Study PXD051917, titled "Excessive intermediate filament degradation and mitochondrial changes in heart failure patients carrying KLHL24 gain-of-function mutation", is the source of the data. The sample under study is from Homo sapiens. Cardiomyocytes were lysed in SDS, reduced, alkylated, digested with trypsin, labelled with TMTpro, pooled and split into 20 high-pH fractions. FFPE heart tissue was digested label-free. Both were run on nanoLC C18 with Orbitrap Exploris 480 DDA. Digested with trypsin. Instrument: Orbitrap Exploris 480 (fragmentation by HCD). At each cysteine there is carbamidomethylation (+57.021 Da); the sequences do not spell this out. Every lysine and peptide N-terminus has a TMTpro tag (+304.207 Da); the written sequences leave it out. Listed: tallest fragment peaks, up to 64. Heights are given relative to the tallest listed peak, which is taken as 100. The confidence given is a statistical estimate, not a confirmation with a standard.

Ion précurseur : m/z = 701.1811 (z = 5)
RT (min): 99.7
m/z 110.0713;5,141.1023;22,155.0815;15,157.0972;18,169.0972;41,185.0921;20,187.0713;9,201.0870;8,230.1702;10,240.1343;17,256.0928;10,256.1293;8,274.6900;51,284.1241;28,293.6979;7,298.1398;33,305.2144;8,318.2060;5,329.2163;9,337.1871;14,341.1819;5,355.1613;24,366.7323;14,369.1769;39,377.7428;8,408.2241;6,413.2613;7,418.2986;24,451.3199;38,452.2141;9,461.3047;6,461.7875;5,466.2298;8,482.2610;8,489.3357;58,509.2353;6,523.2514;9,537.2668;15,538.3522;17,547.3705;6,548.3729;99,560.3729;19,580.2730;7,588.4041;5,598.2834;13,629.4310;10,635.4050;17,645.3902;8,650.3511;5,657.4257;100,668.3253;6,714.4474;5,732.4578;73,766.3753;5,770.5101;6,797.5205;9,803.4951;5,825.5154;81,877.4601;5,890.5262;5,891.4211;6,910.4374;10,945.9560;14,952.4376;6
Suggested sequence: LAPAPAPAEATGAPGEAPAPAAELGESAPSPK
Probability correct: 90%
Elemental formula: C143[13C]14H251N35[15N]4O50
Calculated mass: 3500.8648 Da
Share of listed intensity explained: 81%
Cleavages seen: 10 of 31
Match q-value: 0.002
Neutral mass: 3500.869 Da
Order taken from the database: P3-A4, P5-A6, P7-E26
Labelled peaks:
m/z 110.0713;5 = n/a,141.1023;22 = int AP-CO,155.0815;15 = int PG,157.0972;18 = int PS-CO,169.0972;41 = int AP,185.0921;20 = int PS,187.0713;9 = int GE,201.0870;8 = int AE,230.1702;10 = n/a,240.1343;17 = int APA,256.0928;10 = n/a,256.1293;8 = int SAP,274.6900;51 = y2++,284.1241;28 = int PGE,293.6979;7 = n/a,298.1398;33 = int PAE,305.2144;8 = whole tag,318.2060;5 = y3++,329.2163;9 = n/a,337.1871;14 = int APAP,341.1819;5 = n/a,355.1613;24 = int APGE,366.7323;14 = y4++,369.1769;39 = int APAE,377.7428;8 = n/a,408.2241;6 = int PAPAA,413.2613;7 = n/a,418.2986;24 = b1,451.3199;38 = y1,452.2141;9 = int PGEAP,461.3047;6 = n/a,461.7875;5 = n/a,466.2298;8 = int PAPAE,482.2610;8 = int PAAEL,489.3357;58 = b2,509.2353;6 = n/a,523.2514;9 = int PGEAPA,537.2668;15 = int PAPAEA,538.3522;17 = n/a,547.3705;6 = n/a,548.3729;99 = y2,560.3729;19 = n/a,580.2730;7 = n/a,588.4041;5 = n/a,598.2834;13 = n/a,629.4310;10 = a4,635.4050;17 = y3,645.3902;8 = n/a,650.3511;5 = n/a,657.4257;100 = b4,668.3253;6 = n/a,714.4474;5 = y4-H2O,732.4578;73 = y4,766.3753;5 = n/a,770.5101;6 = n/a,797.5205;9 = a6,803.4951;5 = y5,825.5154;81 = b6,877.4601;5 = n/a,890.5262;5 = y6,891.4211;6 = n/a,910.4374;10 = n/a,945.9560;14 = n/a,952.4376;6 = n/a